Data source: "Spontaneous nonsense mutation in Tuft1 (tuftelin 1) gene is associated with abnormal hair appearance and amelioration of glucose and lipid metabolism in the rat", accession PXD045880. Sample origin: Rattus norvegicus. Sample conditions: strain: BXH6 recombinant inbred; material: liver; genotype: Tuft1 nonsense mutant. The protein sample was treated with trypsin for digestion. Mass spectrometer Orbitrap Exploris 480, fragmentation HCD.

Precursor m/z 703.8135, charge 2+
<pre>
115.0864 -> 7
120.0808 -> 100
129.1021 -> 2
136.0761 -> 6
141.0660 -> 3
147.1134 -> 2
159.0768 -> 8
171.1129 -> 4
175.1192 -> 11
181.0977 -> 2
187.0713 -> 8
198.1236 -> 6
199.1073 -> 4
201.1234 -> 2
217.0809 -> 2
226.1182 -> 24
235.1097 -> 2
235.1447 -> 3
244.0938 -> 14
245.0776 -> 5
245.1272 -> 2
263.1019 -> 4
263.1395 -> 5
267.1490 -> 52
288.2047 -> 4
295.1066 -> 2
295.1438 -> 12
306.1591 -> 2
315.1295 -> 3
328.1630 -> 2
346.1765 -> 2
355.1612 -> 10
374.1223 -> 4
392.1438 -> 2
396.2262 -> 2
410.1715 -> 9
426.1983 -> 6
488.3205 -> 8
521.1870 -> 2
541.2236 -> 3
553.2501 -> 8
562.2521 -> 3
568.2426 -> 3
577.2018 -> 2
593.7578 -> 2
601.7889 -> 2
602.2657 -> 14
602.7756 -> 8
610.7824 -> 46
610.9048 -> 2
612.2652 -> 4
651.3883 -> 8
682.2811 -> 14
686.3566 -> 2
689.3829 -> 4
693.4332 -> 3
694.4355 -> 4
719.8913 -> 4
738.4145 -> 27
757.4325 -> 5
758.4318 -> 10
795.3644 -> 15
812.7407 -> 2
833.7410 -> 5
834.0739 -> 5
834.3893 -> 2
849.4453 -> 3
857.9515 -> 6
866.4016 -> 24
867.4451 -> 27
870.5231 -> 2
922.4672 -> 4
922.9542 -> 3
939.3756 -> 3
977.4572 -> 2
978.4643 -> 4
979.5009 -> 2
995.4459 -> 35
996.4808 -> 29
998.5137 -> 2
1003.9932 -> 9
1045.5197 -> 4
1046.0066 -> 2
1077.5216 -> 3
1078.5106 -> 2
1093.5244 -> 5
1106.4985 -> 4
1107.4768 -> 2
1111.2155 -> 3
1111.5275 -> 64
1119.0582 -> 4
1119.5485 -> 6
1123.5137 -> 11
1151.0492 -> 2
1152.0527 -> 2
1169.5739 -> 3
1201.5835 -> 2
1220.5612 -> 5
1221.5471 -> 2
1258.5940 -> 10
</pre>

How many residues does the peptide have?
12 residues long.

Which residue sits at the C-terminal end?
R, that is, arginine.

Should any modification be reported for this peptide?
Yes: methylthio (MMTS) blocking on C9.

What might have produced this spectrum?
ADPQEAINC[+45.9877]LMR, 0.99

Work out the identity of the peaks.
a2+: 159.0768
y1+: 175.1192
b2+: 187.0713
y2+: 306.1591
int PQE: 355.1612
int PQEA: 426.1983
b5+: 541.2236
y9-H2O++: 553.2501
y9++: 562.2521
y4+: 568.2426
y10-NH3++: 602.2657
y10++: 610.7824
b6+: 612.2652
y5+: 682.2811
y6+: 795.3644
y7+: 866.4016
y8+: 995.4459
y9+: 1123.5137
y10+: 1220.5612

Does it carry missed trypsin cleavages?
None.

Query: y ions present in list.
y1, y2, y4, y5, y6, y7, y8, y9 and y10.